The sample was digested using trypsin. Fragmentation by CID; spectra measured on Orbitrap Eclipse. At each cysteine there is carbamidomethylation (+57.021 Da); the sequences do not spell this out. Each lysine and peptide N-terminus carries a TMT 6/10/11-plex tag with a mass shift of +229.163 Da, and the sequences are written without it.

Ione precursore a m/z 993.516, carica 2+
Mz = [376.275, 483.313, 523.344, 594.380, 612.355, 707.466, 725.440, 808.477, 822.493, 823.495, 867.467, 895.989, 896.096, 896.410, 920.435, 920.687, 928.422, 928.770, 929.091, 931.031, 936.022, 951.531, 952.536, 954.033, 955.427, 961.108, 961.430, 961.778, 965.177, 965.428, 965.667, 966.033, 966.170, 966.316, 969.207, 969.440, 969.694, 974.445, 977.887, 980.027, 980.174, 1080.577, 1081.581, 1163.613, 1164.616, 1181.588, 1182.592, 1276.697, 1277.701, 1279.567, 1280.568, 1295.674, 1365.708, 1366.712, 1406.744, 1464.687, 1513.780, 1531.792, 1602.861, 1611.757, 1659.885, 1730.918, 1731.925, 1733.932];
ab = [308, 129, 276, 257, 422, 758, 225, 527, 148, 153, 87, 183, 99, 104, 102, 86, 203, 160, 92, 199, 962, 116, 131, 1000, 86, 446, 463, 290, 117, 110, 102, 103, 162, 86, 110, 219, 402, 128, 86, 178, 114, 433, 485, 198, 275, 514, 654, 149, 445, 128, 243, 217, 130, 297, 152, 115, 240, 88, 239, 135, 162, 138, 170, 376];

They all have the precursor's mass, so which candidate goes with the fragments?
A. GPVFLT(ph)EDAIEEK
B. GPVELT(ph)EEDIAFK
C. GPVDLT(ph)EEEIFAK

B, peptide GPVELT(ph)EEDIAFK. Matched fragment ions of the b and y series: 2 for A, 11 for B and 5 for C.

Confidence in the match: 99%
Explained peaks: 707.466 = y4, 1182.592 = b9-H3PO4 isotope, 808.477 = b6-H3PO4, 1181.588 = b9-H3PO4, 1081.581 = y7 isotope, 1080.577 = y7, 612.355 = b4, 376.275 = y1, 523.344 = y2, 1164.616 = y8-H3PO4 isotope, 594.380 = y3, 725.440 = b5, 1163.613 = y8-H3PO4, 823.495 = y5 isotope, 1276.697 = y9-H3PO4, 822.493 = y5, 952.536 = y6 isotope, 1365.708 = b11-H3PO4, 483.313 = b3, 1279.567 = b9, 951.531 = y6